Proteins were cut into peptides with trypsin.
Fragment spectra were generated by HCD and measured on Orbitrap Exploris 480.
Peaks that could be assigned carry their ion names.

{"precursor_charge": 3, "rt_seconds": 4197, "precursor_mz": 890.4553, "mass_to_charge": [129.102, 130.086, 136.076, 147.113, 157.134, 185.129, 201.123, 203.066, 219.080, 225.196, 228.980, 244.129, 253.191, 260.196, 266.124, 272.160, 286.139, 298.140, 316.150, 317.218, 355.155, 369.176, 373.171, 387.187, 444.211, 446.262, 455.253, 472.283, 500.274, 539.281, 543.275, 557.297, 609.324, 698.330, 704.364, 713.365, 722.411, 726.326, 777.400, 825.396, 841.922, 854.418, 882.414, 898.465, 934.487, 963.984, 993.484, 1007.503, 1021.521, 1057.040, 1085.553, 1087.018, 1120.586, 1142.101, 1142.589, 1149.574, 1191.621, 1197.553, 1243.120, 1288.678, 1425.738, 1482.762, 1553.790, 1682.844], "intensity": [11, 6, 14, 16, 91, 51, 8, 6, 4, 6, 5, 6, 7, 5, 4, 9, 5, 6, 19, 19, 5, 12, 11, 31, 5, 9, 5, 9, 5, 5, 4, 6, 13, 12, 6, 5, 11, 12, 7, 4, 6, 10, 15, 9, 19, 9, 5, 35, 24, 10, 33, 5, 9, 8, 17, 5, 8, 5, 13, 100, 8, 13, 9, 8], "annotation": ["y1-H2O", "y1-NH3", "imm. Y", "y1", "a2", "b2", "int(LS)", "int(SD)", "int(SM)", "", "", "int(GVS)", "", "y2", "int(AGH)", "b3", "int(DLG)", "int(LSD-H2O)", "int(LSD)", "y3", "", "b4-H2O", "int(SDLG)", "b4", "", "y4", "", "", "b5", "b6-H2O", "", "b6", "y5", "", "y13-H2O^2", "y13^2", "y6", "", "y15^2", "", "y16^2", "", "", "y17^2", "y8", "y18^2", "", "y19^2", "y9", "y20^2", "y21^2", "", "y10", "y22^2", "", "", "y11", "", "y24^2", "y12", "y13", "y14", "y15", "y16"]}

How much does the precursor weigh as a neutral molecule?
Neutral mass: 2668.344 Da; formula: (m/z − 1.00728) × 3.

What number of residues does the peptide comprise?
Number of residues: 26.

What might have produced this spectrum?
ALSDLGVSMIEAGHPAVSPDIYEGIK, secure, 99%

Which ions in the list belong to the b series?
b2, b3, b4, b5 and b6.

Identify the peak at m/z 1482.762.
m/z 1482.762 corresponds to y14, i.e. the last 14 residues (GHPAVSPDIYEGIK), charge 1+.

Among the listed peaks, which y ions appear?
y1, y2, y3, y4, y5, y6, y8, y9, y10, y11, y12, y13, y14, y15, y16, y17, y18, y19, y20, y21, y22 and y24.